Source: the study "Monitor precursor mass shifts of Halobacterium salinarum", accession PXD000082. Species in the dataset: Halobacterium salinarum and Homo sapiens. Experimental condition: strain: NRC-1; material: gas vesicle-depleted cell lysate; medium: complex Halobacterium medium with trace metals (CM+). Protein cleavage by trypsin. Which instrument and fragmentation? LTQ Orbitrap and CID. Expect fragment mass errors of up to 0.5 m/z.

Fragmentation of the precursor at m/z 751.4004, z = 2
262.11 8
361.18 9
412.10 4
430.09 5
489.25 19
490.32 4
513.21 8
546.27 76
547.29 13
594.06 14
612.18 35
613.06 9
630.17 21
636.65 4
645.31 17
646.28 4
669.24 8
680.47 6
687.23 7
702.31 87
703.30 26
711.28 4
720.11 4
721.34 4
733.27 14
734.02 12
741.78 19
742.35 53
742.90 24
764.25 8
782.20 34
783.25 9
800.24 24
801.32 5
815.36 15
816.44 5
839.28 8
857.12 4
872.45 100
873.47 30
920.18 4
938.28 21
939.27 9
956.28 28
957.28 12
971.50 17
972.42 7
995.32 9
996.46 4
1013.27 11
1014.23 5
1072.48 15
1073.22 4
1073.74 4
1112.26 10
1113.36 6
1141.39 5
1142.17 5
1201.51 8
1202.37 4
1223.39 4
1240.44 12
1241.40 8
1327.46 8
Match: AAGTETVGLGVGQVSR
Confidence: almost certain
Runners-up: n/a
Bonds covered: 13 of 15
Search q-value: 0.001
Precursor neutral mass: 1500.786 Da
Order taken from the database: G3-T4
Annotation:
y2+ 262.11
y3+ 361.18
y4+ 489.25
y5+ 546.27
y6+ 645.31
y7+ 702.31
y8+ 815.36
y9+ 872.45
y10+ 971.50
y11+ 1072.48
y12+ 1201.51
y14++ 680.47
b5+ 430.09
b7+ 630.17
b8+ 687.23
b9+ 800.24
b11+ 956.28
b13+ 1141.39
b14+ 1240.44
b15+ 1327.46
b5-H2O+ 412.10
b6-H2O+ 513.21
b7-H2O+ 612.18
b8-H2O+ 669.24
b10-H2O+ 839.28
parent-H2O++ 742.35
y4+ M+1 490.32
y5+ M+1 547.29
b7-H2O+ M+1 613.06
y6+ M+1 646.28
y7+ M+1 703.30
b9+ M+1 801.32
y8+ M+1 816.44
y9+ M+1 873.47
b11+ M+1 957.28
y10+ M+1 972.42
y12+ M+1 1202.37
b14+ M+1 1241.40